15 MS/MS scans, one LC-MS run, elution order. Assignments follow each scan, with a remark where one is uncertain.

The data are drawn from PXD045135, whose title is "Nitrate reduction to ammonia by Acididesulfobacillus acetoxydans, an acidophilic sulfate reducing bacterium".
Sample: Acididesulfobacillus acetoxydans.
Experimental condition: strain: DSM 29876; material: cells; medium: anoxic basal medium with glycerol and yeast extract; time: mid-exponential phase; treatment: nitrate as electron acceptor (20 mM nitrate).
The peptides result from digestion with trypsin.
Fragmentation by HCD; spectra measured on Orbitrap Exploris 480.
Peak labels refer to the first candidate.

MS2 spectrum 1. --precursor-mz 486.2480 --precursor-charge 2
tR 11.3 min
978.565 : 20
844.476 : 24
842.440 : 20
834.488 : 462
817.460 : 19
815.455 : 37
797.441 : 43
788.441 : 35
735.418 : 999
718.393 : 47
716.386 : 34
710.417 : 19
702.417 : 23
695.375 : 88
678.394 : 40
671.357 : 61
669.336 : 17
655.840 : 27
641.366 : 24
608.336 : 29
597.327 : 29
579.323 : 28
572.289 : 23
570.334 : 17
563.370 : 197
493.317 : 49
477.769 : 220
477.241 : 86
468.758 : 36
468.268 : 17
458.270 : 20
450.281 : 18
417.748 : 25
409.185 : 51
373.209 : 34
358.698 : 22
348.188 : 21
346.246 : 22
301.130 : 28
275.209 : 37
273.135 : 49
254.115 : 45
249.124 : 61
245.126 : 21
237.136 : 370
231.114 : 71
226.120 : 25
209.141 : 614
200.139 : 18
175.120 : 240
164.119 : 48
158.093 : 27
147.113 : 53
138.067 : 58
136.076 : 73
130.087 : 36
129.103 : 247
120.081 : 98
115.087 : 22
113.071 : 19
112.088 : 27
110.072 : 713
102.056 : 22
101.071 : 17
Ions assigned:
m/z 129.103: y_1-H2O
m/z 120.081: imm F
m/z 695.375: y_6
m/z 477.241: p-H2O^2+
m/z 249.124: a_2
m/z 147.113: y_1
m/z 493.317: y_4
m/z 275.209: y_2
m/z 130.087: y_1-NH3
m/z 608.336: y_5
m/z 102.056: a_1
m/z 346.246: y_3
m/z 348.188: y_6^2+
m/z 842.440: y_7
Ranked matches:
- EFSDFAKK [high, 90%]
Precursor mass error: +5.6 ppm
Matched intensity: 14%
Protein match: Helicase SWF/SNF-related protein (DEACI_1878, A0A8S0Y2V0)
Further peaks fit a co-eluting peptide: HVGDIFKR [z=2] - y_1 175.120, b_2 237.136, b_4 409.185, y_3 450.281, y_4 563.370, b_6 669.336, y_5 678.394, y_6 735.418, y_7 834.488

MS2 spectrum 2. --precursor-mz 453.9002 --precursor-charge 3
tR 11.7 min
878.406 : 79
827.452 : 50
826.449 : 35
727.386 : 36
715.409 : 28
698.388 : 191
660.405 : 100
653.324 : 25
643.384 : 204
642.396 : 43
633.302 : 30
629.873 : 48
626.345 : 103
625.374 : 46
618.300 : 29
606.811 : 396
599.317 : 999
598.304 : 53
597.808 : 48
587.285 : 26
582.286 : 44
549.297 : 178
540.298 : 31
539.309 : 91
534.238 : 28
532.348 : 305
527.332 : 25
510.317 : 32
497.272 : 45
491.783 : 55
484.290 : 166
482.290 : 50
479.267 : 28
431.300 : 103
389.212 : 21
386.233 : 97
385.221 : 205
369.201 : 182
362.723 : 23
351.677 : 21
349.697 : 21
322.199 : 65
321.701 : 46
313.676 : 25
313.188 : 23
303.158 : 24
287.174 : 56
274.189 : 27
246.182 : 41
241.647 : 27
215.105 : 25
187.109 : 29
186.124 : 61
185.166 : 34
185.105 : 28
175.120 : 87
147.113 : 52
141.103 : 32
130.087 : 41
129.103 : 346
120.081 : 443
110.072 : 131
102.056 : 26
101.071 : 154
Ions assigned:
m/z 120.081: imm F
m/z 606.811: y_11^2+
m/z 369.201: y_3
m/z 549.297: y_10^2+
m/z 110.072: imm H
m/z 626.345: y_6
m/z 539.309: y_5
m/z 175.120: y_1
m/z 878.406: b_8
m/z 491.783: y_9^2+
m/z 598.304: y_11-NH3^2+
m/z 482.290: y_4
m/z 597.808: y_11-H2O^2+
m/z 727.386: y_7
m/z 826.449: y_8
m/z 540.298: y_10-H2O^2+
m/z 633.302: b_5
m/z 185.105: y_3^2+
m/z 534.238: b_4
m/z 241.647: y_4^2+
m/z 313.676: y_6^2+
Ranked matches:
- FDDRVTSGLGHR [very high, 99%]
Precursor mass error: +7.1 ppm
Matched intensity: 35%
Protein match: Acetolactate synthase (DEACI_2331, A0A8S0WP40)
Further peaks fit a co-eluting peptide: RIDVDVQTGKVK [z=3] - y_1 147.113, y_2 246.182, b_3 385.221, y_4 431.300, b_4 484.290, y_5 532.348, b_5 599.317, y_6 660.405, b_6 698.388

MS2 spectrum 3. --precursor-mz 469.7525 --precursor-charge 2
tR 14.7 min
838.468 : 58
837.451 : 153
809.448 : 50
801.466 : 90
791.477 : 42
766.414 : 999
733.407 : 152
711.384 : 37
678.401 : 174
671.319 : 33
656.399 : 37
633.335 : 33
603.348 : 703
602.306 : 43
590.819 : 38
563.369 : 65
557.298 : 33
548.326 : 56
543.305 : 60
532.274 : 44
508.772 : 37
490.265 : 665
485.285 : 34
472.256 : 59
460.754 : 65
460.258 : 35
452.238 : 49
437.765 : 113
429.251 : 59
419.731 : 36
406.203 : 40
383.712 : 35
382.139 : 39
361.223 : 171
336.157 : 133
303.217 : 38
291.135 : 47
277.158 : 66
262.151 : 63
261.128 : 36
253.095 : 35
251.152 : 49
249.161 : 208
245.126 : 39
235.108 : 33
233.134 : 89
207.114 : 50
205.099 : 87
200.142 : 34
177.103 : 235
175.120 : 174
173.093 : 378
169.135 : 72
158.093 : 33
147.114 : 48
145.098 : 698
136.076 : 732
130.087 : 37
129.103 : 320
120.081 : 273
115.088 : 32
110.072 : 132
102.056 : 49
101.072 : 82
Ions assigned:
m/z 766.414: y_6
m/z 136.076: imm Y
m/z 603.348: y_5
m/z 145.098: a_2
m/z 490.265: y_4
m/z 173.093: b_2
m/z 249.161: int YL-CO
m/z 175.120: y_1
m/z 361.223: y_3
m/z 837.451: y_7
m/z 336.157: b_3
m/z 277.158: int YL
m/z 262.151: y_2
m/z 472.256: y_4-H2O
m/z 207.114: int AY-CO
m/z 102.056: imm E
m/z 406.203: int YLE
m/z 245.126: y_2-NH3
m/z 383.712: y_6^2+
m/z 158.093: y_1-NH3
m/z 235.108: int AY
Ranked matches:
- TAYLEVSR [very high, 99%]
Precursor mass error: +3.8 ppm
Matched intensity: 63%
Protein match: Spore germination YpeB (DEACI_0389, A0A8S0WE16)

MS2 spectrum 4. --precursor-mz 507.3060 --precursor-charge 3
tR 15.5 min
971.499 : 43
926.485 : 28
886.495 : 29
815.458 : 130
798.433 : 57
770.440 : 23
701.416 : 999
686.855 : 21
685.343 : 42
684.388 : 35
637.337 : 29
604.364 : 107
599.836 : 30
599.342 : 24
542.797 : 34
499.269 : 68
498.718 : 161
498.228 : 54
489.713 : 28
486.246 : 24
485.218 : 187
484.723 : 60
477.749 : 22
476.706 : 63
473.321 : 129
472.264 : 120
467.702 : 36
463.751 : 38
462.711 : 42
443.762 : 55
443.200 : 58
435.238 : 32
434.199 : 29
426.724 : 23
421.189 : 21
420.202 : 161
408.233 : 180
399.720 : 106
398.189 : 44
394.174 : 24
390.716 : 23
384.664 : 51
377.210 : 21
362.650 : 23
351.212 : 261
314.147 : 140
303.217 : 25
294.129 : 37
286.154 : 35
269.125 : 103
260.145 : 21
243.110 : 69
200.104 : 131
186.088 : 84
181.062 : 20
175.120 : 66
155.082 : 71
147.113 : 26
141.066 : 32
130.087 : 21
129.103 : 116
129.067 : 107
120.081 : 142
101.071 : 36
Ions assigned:
m/z 120.081: imm F
Ranked matches:
- FKM(+15.99)LLTVVKKPAE [low, 60%]

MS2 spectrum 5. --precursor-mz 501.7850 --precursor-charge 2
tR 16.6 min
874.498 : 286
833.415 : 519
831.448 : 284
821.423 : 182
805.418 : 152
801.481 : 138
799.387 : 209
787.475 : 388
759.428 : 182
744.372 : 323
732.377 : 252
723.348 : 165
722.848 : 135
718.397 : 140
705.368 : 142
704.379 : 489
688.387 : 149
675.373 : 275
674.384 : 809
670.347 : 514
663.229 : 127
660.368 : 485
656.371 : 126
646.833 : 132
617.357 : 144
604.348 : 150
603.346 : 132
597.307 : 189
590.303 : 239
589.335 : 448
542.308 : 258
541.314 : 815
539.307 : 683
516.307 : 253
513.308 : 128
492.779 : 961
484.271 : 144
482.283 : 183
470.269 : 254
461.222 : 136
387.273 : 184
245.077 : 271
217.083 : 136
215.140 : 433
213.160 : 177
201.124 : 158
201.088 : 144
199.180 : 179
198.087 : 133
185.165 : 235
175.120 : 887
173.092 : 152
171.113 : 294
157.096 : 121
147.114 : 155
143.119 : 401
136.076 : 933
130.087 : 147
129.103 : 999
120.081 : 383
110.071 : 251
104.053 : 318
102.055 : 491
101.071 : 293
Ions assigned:
m/z 492.779: p-H2O^2+
m/z 175.120: y_1
m/z 674.384: y_6
m/z 102.055: imm E
m/z 787.475: y_7
m/z 101.071: a_1
m/z 874.498: y_8
m/z 516.307: y_4
m/z 387.273: y_3
m/z 617.357: y_5
m/z 198.087: b_2-H2O
m/z 656.371: y_6-H2O
Ranked matches:
- QSLGTELVR [very high, 99%]
Precursor mass error: +4.9 ppm
Matched intensity: 25%
Protein match: Exonuclease SbcCD, C subunit (DEACI_0471, A0A8S0X548)

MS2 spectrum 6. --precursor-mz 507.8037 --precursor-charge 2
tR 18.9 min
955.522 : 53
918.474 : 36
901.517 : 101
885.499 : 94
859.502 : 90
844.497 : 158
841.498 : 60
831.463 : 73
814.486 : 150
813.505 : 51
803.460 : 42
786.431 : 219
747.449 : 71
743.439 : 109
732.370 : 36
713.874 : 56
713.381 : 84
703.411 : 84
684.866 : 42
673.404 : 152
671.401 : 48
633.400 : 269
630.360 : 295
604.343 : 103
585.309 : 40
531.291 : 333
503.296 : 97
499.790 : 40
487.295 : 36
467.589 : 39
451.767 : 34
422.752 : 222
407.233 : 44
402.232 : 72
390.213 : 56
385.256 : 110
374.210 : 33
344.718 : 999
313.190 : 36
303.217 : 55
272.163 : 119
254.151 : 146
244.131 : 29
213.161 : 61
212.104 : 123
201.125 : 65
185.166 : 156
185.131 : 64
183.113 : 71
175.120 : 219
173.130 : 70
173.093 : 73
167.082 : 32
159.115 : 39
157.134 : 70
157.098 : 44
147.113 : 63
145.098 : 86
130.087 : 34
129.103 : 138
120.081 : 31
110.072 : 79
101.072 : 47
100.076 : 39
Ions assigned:
m/z 531.291: y_5
m/z 630.360: y_6
m/z 175.120: y_1
m/z 814.486: y_8
m/z 254.151: b_3-H2O
m/z 272.163: b_3
m/z 743.439: y_7
m/z 901.517: y_9
m/z 183.113: b_2-H2O
m/z 173.130: a_2
m/z 201.125: b_2
Ranked matches:
- LSALVGEAVR [very high, 99%]
Precursor mass error: +5.8 ppm
Matched intensity: 25%
Protein match: 3-dehydroquinate synthase (aroB, A0A8S0W3E5)

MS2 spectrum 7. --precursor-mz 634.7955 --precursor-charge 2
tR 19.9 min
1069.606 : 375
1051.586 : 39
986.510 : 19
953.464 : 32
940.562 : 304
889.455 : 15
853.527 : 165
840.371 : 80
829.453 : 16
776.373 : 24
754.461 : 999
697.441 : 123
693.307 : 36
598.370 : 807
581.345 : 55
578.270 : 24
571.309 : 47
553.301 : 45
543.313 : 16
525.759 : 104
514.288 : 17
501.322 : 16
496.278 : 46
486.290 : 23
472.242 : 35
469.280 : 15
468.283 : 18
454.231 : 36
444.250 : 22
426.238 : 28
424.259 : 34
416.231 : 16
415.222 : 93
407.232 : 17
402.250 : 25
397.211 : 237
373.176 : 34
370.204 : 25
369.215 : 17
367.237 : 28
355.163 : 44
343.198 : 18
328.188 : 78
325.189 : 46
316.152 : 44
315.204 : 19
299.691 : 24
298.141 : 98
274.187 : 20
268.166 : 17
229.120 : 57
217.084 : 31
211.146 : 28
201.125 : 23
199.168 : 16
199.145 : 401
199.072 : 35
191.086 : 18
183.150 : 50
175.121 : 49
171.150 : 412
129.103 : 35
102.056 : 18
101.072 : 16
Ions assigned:
m/z 525.759: y_8^2+
m/z 840.371: y_6
m/z 175.121: y_1
m/z 693.307: y_5
m/z 953.464: y_7
m/z 776.373: y_6-CH4SO
m/z 578.270: y_4
m/z 986.510: y_8-CH4SO
m/z 191.086: a_2
m/z 101.072: imm Q
m/z 889.455: y_7-CH4SO
Ranked matches:
- MSPLFDQM(+15.99)QR [high, 90%]
Precursor mass error: +5.9 ppm
Matched intensity: 7%
Protein match: Cysteine desulfurase IscS (iscS, A0A8S0WNZ6)
Further peaks fit a co-eluting peptide: VVESVGVPVQVR [z=2] - b_2 199.145, b_3 328.188, y_3 402.250, b_4 415.222, y_4 501.322, b_5 514.288, y_5 598.370, y_6 697.441, y_7 754.461, y_8 853.527, y_9 940.562, y_10 1069.606

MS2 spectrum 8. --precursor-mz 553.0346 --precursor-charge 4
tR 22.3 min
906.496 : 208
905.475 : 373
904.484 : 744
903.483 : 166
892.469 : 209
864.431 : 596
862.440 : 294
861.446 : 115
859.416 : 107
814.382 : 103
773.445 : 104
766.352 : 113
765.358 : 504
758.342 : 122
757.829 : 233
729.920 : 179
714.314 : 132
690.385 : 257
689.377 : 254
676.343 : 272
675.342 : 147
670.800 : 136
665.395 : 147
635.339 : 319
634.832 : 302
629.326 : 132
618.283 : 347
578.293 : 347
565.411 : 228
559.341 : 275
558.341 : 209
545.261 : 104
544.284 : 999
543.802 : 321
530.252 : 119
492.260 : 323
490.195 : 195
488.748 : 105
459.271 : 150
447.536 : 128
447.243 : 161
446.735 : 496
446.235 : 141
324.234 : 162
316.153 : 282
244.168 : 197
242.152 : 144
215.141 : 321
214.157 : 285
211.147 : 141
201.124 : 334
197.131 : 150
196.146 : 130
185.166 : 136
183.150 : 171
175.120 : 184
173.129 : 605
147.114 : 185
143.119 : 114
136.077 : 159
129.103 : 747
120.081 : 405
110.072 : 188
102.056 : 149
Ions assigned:
m/z 578.293: b_10^2+
m/z 635.339: y_10^2+ M+1
m/z 634.832: y_10^2+
m/z 110.072: imm H
m/z 175.120: y_1
m/z 136.077: imm Y
m/z 102.056: imm E
m/z 545.261: b_4
Ranked matches:
- YMHLPEAVITTPMREHQR [low, 60%]

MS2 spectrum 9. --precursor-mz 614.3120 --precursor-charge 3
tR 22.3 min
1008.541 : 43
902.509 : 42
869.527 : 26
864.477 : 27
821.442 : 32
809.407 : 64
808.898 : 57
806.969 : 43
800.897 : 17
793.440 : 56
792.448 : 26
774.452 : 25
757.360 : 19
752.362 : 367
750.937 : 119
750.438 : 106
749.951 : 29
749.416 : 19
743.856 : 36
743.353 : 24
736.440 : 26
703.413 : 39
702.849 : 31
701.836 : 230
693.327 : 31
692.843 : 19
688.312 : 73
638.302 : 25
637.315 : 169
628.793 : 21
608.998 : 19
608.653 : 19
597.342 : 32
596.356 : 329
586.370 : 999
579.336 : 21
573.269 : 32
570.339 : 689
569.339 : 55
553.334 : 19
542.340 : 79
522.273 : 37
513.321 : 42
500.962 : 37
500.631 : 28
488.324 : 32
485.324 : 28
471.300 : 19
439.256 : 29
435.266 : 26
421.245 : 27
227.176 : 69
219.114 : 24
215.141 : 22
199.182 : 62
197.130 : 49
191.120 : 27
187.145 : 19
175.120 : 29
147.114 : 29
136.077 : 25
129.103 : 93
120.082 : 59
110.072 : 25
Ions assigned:
m/z 752.362: y_11^2+
m/z 701.836: y_10^2+
m/z 637.315: y_9^2+
m/z 129.103: y_1-H2O
m/z 808.898: y_12^2+
m/z 197.130: a_2
m/z 522.273: y_7^2+
m/z 743.856: y_11-NH3^2+
m/z 693.327: y_10-NH3^2+
m/z 147.114: y_1
m/z 439.256: b_4
m/z 421.245: b_4-H2O
m/z 136.077: imm Y
m/z 743.353: y_11-H2O^2+
m/z 628.793: y_9-NH3^2+
Ranked matches:
- (-17.03)-QLLTETEYREYREK [high, 90%]
Precursor mass error: +7.5 ppm
Matched intensity: 25%
Protein match: DNA-directed RNA polymerase subunit beta' (rpoC, A0A8S0WLQ8)

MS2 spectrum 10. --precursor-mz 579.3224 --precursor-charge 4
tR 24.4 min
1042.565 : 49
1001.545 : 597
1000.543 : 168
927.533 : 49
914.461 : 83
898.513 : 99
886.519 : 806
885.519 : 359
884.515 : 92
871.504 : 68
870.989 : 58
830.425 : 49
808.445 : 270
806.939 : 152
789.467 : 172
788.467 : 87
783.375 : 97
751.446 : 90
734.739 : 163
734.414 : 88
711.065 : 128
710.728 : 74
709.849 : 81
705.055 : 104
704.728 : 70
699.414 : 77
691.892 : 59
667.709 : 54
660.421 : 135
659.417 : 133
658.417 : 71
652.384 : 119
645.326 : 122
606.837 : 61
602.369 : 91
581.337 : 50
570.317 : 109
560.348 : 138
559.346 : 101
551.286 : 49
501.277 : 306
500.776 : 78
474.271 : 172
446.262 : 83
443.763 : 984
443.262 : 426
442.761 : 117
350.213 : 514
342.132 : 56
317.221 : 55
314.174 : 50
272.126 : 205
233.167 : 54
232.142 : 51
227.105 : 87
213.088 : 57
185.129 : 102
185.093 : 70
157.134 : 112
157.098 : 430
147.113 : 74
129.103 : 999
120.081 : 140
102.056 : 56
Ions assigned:
m/z 350.213: y_6^2+
m/z 808.445: b_14^2+
m/z 474.271: y_4
m/z 806.939: y_14^2+
m/z 120.081: imm F
m/z 711.065: y_18^3+ M+1
m/z 157.134: a_2
m/z 185.129: b_2
m/z 602.369: y_5
m/z 734.414: y_19^3+
m/z 699.414: y_6
m/z 710.728: y_18^3+
m/z 606.837: y_10^2+
m/z 691.892: y_12^2+
m/z 870.989: y_15^2+
m/z 102.056: imm E
m/z 667.709: y_17^3+
m/z 232.142: y_2
m/z 314.174: b_3
m/z 927.533: y_16^2+
Ranked matches:
- LAEFLKTEAVIERDPKLEGR [high, 90%]
Precursor mass error: -3.8 ppm
Matched intensity: 22%
Protein match: Translation initiation factor IF-3 (infC, A0A8S0XAJ7)
Further peaks fit a co-eluting peptide: GVDPEVIEGLK [z=2] - y_1 147.113, b_2 157.098, b_3 272.126, y_3 317.221, y_4 446.262, y_5 559.346, y_6 658.417, y_8 884.515

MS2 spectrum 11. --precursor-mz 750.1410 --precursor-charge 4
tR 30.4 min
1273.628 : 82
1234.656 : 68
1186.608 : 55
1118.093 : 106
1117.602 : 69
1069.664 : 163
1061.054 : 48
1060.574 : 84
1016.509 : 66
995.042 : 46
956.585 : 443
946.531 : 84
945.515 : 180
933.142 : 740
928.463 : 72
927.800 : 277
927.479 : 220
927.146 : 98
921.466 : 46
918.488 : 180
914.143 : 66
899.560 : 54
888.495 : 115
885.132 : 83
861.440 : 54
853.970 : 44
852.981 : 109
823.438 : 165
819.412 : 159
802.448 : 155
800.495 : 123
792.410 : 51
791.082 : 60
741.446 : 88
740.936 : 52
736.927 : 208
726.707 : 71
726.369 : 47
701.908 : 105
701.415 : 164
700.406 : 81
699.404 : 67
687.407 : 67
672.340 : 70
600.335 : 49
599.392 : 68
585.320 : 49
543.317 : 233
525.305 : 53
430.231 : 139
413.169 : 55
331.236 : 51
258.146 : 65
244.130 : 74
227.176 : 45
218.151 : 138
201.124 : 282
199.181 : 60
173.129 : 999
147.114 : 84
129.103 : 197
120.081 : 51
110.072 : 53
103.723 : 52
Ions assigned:
m/z 173.129: a_2
m/z 933.142: y_27^3+
m/z 201.124: b_2
m/z 927.479: b_27^3+
m/z 736.927: y_14^2+
m/z 129.103: y_1-H2O
m/z 945.515: y_18^2+
m/z 823.438: y_23^3+
m/z 701.415: y_13^2+
m/z 802.448: y_7
m/z 218.151: y_2
m/z 888.495: y_17^2+
m/z 852.981: y_16^2+
m/z 147.114: y_1
m/z 1060.574: y_20^2+
m/z 885.132: y_25^3+
m/z 1117.602: y_21^2+
m/z 1234.656: y_23^2+
m/z 914.143: y_26^3+
m/z 258.146: b_3
m/z 791.082: y_22^3+
m/z 861.440: y_24^3+
m/z 110.072: imm H
m/z 995.042: y_19^2+
Ranked matches:
- SLGSANPHNMVNATMAGLTSLKRAEEVAK [very high, 99%]
Precursor mass error: +5.9 ppm
Matched intensity: 54%
Protein match: Small ribosomal subunit protein uS5 (rpsE, A0A8S0W1Z3)
Further peaks fit a co-eluting peptide: VSDKIGVIENLLAK [z=2] - y_3 331.236, b_4 430.231, b_5 543.317, b_6 600.335, y_6 687.407, b_7 699.404, y_7 800.495, y_8 899.560, y_9 956.585, y_10 1069.664

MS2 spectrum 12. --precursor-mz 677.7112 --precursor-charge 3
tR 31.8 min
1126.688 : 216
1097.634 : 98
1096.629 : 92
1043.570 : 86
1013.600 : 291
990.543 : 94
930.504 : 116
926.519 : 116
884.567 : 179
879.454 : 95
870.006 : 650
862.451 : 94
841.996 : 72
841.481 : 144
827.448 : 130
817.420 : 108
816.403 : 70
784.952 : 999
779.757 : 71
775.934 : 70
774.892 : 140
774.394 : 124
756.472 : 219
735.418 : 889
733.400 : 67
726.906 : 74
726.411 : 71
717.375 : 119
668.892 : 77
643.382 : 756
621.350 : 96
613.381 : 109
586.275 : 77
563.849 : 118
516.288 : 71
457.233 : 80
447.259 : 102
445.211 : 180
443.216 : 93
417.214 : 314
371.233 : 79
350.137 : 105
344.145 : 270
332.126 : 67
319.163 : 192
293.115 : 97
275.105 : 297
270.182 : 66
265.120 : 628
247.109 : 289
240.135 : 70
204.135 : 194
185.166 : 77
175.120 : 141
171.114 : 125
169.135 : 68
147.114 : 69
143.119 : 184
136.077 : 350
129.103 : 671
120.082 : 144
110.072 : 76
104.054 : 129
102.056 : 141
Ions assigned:
m/z 784.952: y_14^2+
m/z 735.418: y_13^2+
m/z 643.382: y_6
m/z 129.103: y_1-H2O
m/z 870.006: y_16^2+
m/z 265.120: a_2
m/z 136.077: imm Y
m/z 275.105: b_2-H2O
m/z 1013.600: y_9
m/z 344.145: int VDE
m/z 756.472: y_7
m/z 1126.688: y_10
m/z 204.135: y_2
m/z 319.163: y_3
m/z 143.119: int GL-CO
m/z 445.211: b_4-H2O
m/z 884.567: y_8
m/z 102.056: a_1
m/z 171.114: int GL
m/z 563.849: y_10^2+
m/z 613.381: y_11^2+
m/z 350.137: b_3
m/z 447.259: y_4
m/z 293.115: b_2
m/z 443.216: int VDEV
m/z 457.233: int LVDE
m/z 371.233: int IEK
m/z 668.892: y_12-H2O^2+
m/z 726.906: y_13-NH3^2+
m/z 726.411: y_13-H2O^2+
m/z 147.114: y_1
m/z 332.126: b_3-H2O
m/z 270.182: int GLV
Ranked matches:
- EYGLVDEVIEKIPVKDGK [very high, 99%]
Precursor mass error: +9.0 ppm
Matched intensity: 71%
Protein match: ATP-dependent Clp protease proteolytic subunit (clpP, A0A8S0WKV6)

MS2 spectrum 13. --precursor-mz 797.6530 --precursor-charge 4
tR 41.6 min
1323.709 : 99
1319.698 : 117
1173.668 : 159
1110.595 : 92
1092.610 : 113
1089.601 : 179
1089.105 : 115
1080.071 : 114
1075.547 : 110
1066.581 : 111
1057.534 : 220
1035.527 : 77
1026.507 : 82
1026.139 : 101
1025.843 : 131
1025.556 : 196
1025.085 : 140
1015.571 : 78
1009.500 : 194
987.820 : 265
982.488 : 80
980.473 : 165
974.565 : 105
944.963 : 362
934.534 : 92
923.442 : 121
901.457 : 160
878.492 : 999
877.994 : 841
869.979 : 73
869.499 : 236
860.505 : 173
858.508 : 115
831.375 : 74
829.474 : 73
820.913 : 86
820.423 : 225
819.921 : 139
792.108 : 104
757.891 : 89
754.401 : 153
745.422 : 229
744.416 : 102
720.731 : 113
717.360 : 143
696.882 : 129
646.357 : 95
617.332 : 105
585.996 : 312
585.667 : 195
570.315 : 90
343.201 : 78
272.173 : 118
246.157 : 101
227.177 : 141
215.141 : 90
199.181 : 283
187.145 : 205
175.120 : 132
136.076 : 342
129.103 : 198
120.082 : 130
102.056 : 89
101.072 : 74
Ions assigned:
m/z 944.963: y_16^2+
m/z 136.076: imm Y
m/z 199.181: a_2
m/z 987.820: y_25^3+
m/z 745.422: y_6
m/z 820.423: y_14^2+ M+1
m/z 1057.534: b_9
m/z 1009.500: y_17^2+
m/z 901.457: y_15^2+
m/z 754.401: y_13^2+
m/z 227.177: b_2
m/z 819.921: y_14^2+
m/z 175.120: y_1
m/z 120.082: imm F
m/z 696.882: y_12^2+
m/z 858.508: y_7
m/z 1092.610: y_9
m/z 617.332: y_5
m/z 246.157: y_2
m/z 102.056: imm E
Ranked matches:
- LLAERFPDDIESYMDGKDSFIKELEAR [very high, 99%]
Precursor mass error: +9.0 ppm
Matched intensity: 34%
Protein match: GrpB protein (DEACI_2916, A0A8S0Y3R3)

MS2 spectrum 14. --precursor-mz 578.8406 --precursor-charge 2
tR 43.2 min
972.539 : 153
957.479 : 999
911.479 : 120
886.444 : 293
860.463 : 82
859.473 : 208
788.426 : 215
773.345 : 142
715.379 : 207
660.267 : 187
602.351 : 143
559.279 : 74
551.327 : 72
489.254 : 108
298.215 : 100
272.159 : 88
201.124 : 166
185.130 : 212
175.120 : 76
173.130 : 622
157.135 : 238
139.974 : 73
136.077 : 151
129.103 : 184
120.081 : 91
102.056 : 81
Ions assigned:
m/z 157.135: a_2
m/z 788.426: y_5
m/z 185.130: b_2
m/z 859.473: y_6
m/z 972.539: y_7
m/z 602.351: y_4
m/z 489.254: y_3
m/z 298.215: b_3
m/z 175.120: y_1
Ranked matches:
- ALLAWLWQR [very high, 99%]
Precursor mass error: +9.8 ppm
Matched intensity: 29%
Protein match: Cobyric acid synthase (cobQ, A0A8S0W8L8)

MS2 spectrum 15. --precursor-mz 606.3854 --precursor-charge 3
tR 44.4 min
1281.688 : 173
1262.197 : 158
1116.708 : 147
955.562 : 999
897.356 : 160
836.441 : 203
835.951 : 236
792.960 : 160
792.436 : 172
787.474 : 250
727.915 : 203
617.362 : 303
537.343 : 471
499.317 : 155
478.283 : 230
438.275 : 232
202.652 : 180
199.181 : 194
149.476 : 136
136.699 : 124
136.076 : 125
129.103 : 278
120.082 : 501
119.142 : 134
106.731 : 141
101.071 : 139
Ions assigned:
m/z 955.562: y_9
m/z 537.343: int PLVQV
m/z 617.362: y_5
m/z 787.474: y_7
m/z 478.283: y_9^2+
m/z 199.181: a_2
m/z 101.071: imm Q
Ranked matches:
- LLPLVQVVPAGITEIVR [low, 60%]